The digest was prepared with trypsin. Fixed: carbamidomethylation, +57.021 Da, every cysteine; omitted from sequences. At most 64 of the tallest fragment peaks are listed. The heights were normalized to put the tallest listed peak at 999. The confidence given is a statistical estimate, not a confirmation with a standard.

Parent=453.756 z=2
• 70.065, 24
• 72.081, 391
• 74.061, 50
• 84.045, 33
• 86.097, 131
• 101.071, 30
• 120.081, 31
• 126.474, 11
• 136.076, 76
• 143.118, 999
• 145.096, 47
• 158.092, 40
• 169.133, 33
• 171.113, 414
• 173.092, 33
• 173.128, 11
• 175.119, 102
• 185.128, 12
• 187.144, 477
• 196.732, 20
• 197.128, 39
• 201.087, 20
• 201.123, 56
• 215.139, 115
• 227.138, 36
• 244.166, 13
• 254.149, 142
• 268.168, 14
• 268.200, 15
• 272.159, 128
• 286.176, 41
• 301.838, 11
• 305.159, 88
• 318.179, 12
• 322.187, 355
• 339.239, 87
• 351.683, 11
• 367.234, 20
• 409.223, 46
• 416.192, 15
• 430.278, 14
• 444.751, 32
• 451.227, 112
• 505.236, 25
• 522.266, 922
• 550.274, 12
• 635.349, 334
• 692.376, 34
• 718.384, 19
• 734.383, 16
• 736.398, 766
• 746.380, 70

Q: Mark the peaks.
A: imm V at 72.081, imm T at 74.061, imm E-H2O at 84.045, imm L/I at 86.097, imm F at 120.081, a2 at 143.118, y1-NH3 at 158.092, b2 at 171.113, int AE-CO at 173.092, int VT-CO at 173.128, y1 at 175.119, int IA at 185.128, int TI-CO at 187.144, int TI-H2O at 197.128, int AE at 201.087, int VT at 201.123, int TI at 215.139, a3 at 244.166, b3-H2O at 254.149, int TIA-H2O at 268.168, b3 at 272.159, int TIA at 286.176, y2-NH3 at 305.159, y5++ at 318.179, y2 at 322.187, b4-H2O at 367.234, precursor-H2O++ at 444.751, y3 at 451.227, y4-NH3 at 505.236, y4 at 522.266, y5 at 635.349, y6-H2O at 718.384, y6 at 736.398

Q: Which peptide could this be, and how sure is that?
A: AVTIAEFR (firm)

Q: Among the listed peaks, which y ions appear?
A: y1, y2, y3, y4, y5 and y6.

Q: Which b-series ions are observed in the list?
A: b2 and b3.